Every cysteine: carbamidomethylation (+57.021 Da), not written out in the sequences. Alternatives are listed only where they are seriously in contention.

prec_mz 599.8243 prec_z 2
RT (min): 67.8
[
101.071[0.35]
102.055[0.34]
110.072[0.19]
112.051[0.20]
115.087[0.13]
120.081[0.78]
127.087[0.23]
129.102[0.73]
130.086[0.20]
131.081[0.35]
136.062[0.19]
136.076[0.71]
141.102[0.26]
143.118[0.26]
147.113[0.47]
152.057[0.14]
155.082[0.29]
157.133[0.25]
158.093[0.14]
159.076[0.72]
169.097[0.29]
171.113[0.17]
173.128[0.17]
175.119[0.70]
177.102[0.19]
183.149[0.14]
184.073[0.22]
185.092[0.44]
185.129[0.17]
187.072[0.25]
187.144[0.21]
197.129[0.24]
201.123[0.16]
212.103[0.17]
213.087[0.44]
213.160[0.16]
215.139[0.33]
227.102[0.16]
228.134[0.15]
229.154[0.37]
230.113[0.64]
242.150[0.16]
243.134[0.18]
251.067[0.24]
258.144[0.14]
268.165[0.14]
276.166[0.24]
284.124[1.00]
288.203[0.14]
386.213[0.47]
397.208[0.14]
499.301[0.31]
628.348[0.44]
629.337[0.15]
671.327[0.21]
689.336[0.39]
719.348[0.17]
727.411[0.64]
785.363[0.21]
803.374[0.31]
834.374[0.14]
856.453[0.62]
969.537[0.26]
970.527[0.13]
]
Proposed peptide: SAALEVELGPGR [99%]
Formula: C51H87N15O18 | Calculated mass: 1197.6354 Da | Mass error: -1.1 ppm | Matched intensity: 31% | Bond coverage: 8 of 11 | From protein: Arginine biosynthesis bifunctional protein ArgJ, chloroplastic (D9Q98_001810, A0A9D4Z0M1) | Taxon: Chlorella vulgaris | Neutral mass: 1197.634 Da | Order not fixed by the main ion series: S1-A2, G9-G11
Assignments: 159.076 b2, 175.119 y1, 230.113 b3, 727.411 y7, 856.453 y8, 386.213 y4, 628.348 y6, 131.081 a2, 102.055 imm(E), 499.301 y5, 969.537 y9, 212.103 b3-H2O, 397.208 ELGP internal, 158.093 y1-NH3, 268.165 LGP internal

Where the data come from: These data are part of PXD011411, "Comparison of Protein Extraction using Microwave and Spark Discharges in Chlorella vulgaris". The sample derives from Chlorella vulgaris. Conditions of this sample: material: whole cells; treatment: spark discharge; extract: pellet; time: directly processed. Digestion: trypsin. The measurements used Q Exactive as the mass spectrometer and HCD for fragmentation.